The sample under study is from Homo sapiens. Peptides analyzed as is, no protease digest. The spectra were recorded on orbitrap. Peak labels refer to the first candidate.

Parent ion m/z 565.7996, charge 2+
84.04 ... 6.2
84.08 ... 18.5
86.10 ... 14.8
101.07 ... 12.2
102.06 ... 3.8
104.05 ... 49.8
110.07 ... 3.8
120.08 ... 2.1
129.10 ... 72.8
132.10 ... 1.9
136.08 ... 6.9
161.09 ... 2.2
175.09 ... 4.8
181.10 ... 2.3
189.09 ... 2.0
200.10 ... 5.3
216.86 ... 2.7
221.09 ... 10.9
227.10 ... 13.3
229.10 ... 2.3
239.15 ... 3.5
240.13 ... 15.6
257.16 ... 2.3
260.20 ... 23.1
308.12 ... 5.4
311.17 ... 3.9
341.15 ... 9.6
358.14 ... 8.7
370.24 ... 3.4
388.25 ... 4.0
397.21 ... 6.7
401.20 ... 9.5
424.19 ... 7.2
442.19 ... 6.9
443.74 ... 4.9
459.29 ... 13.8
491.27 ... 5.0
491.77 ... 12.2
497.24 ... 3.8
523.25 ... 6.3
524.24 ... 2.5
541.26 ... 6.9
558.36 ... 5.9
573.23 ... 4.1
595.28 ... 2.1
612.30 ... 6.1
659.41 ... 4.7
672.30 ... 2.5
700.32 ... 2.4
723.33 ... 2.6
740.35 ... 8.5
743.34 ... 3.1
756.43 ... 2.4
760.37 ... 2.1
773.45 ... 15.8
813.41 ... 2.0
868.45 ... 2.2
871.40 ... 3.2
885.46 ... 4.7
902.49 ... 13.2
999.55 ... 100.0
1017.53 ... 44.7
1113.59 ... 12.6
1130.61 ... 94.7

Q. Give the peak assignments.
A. 132.10: y1; 260.20: y2; 388.25: y3; 459.29: y4; 558.36: y5; 659.41: y6; 773.45: y7; 902.49: y8; 999.55: y9; 229.10: b2; 358.14: b3; 573.23: b5; 672.30: b6; 743.34: b7; 871.40: b8; 370.24: y3-H2O; 756.43: y7-NH3; 885.46: y8-NH3; 491.27: y9-H2O²⁺; 491.77: y9-NH3²⁺; 341.15: internal PEN; 442.19: internal PENT; 541.26: internal PENTV; 612.30: internal PENTVA; 84.04: imm E-H2O; 84.08: imm K-NH3; 86.10: imm L/I; 101.07: imm Q; 102.06: imm E; 104.05: imm M

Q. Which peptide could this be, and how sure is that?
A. MPENTVAQKL
P(correct): 99%

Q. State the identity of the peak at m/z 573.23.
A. The ion b5 accounts for m/z 573.23: the first 5 residues (MPENT), charge 1+.

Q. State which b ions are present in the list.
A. b2, b3, b5, b6, b7 and b8.